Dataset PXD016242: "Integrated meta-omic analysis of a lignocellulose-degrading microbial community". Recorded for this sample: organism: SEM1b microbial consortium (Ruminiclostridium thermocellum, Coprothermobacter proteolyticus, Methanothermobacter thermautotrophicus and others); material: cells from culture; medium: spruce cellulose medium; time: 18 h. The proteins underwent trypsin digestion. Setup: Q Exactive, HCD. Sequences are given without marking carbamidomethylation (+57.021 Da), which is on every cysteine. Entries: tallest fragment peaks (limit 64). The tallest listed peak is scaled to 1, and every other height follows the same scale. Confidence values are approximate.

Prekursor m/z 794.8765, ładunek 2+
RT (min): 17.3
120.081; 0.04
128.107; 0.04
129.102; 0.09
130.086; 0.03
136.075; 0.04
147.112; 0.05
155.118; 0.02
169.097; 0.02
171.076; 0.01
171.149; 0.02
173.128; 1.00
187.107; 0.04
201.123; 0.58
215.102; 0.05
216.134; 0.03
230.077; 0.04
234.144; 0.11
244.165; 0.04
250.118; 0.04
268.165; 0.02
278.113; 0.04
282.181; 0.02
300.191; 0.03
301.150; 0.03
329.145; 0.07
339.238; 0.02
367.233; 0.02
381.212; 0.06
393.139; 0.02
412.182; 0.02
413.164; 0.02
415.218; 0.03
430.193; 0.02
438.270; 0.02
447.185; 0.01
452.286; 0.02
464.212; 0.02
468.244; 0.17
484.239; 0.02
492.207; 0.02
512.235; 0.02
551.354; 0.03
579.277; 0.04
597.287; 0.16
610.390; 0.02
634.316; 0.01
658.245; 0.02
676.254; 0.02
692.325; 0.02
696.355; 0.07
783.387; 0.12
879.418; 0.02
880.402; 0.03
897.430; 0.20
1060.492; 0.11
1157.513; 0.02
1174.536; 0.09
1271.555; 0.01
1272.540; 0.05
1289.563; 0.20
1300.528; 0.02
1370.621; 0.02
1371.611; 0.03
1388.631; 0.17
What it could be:
- TVVDNYNSVESFSK: very strong, 99%
Calculated mass: 1587.7417 Da; Backbone bonds with an ion: 12 of 13; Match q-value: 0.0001; Taxon: Acetivibrio thermocellus; Measured neutral mass: 1587.738 Da; Order not fixed by the main ion series: T1-V2
Identified fragments: 173.128 = a2, 201.123 = b2, 897.430 = y8, 1289.563 = y11, 1388.631 = y12, 468.244 = y4, 597.287 = y5, 783.387 = y7, 1060.492 = y9, 234.144 = y2, 1174.536 = y10, 129.102 = y1-H2O, 696.355 = y6, 329.145 = int VDN, 381.212 = y3, 215.102 = int VD, 147.112 = y1, 1272.540 = y11-NH3, 579.277 = y5-H2O, 230.077 = int DN, 120.081 = Imm-F, 278.113 = int NY, 136.075 = Imm-Y, 187.107 = int SV, 250.118 = int NY-CO, 880.402 = y8-NH3, 1371.611 = y12-NH3, 300.191 = b3, 301.150 = int NSV, 216.134 = y2-H2O, 130.086 = y1-NH3, 415.218 = b4, 393.139 = int DNY, 464.212 = int YNSV, 512.235 = b5-NH3, 1157.513 = y10-NH3, 169.097 = int SV-H2O, 879.418 = y8-H2O, 1370.621 = y12-H2O, 492.207 = int VDNY, 692.325 = b6, 430.193 = int NSVE, 282.181 = b3-H2O, 1271.555 = y11-H2O